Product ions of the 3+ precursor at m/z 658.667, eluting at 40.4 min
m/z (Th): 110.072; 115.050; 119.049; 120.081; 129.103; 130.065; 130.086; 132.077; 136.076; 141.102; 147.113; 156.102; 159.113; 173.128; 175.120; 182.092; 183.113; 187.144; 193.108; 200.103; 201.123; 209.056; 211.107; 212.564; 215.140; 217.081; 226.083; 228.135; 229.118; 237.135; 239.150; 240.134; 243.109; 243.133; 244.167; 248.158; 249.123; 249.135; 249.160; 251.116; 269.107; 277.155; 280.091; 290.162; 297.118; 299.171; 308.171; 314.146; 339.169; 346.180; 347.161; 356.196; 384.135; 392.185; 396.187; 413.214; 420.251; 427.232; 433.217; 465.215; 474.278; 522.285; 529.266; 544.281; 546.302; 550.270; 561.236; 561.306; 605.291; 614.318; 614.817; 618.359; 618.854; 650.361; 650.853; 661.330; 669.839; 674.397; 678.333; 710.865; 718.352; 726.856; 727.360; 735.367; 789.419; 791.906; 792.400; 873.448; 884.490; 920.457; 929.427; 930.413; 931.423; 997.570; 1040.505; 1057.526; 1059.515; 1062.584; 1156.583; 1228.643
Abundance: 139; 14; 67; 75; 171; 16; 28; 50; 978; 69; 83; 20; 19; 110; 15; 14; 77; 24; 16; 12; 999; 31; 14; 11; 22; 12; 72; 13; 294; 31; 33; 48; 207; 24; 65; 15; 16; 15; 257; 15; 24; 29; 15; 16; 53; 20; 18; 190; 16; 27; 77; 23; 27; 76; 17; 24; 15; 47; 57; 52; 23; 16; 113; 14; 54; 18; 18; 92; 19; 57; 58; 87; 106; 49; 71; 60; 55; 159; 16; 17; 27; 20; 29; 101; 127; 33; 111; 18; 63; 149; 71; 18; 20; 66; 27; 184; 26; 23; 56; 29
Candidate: DLYINQAVHMDISGNRK
Conf.: confident, 99%
Also possible: -
Modified residues: none
Elemental formula: C84H136N26O27S
Calculated mass: 1972.9789 Da
Intensity explained: 69%
Order taken from the database: D1-L2, G14-R16
Peak identities: [(110.072, "Imm-H"), (129.103, "y_1-H2O"), (130.086, "y_1-NH3"), (136.076, "Imm-Y"), (147.113, "y_1"), (200.103, "internal QA"), (201.123, "a_2"), (211.107, "b_2-H2O"), (228.135, "internal IN"), (229.118, "b_2"), (237.135, "internal VH"), (243.109, "internal NQ"), (249.160, "internal LY-CO"), (269.107, "internal HM"), (277.155, "internal LY"), (299.171, "internal QAV"), (308.171, "internal AVH"), (314.146, "internal NQA"), (356.196, "internal INQ"), (384.135, "internal HMD"), (392.185, "b_3"), (413.214, "internal NQAV"), (427.232, "internal INQA"), (474.278, "y_4"), (529.266, "y_9(2+)"), (544.281, "y_5-NH3"), (561.306, "y_5"), (614.318, "y_11(2+)"), (614.817, "y_11(2+) iso1"), (669.839, "y_12-NH3(2+)"), (674.397, "y_6"), (678.333, "y_12(2+)"), (726.856, "y_13-NH3(2+)"), (727.360, "y_13-NH3(2+) iso1"), (735.367, "y_13(2+)"), (789.419, "y_7"), (791.906, "y_14(2+)"), (873.448, "y_15(2+)"), (920.457, "y_8"), (1040.505, "y_9-NH3"), (1057.526, "y_9"), (1156.583, "y_10")]

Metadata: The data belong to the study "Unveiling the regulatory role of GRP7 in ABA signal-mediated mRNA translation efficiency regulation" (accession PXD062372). Organism(s): Arabidopsis thaliana. Experimental condition: material: seedlings, 3 days old; strain: Col-0; genotype: pACTIN2::FLAG-eL18y transgenic; extract: anti-FLAG immunoprecipitate; method: in-gel digest, nanoLC-MS/MS Q Exactive. The protease here was trypsin. Fragmentation by HCD.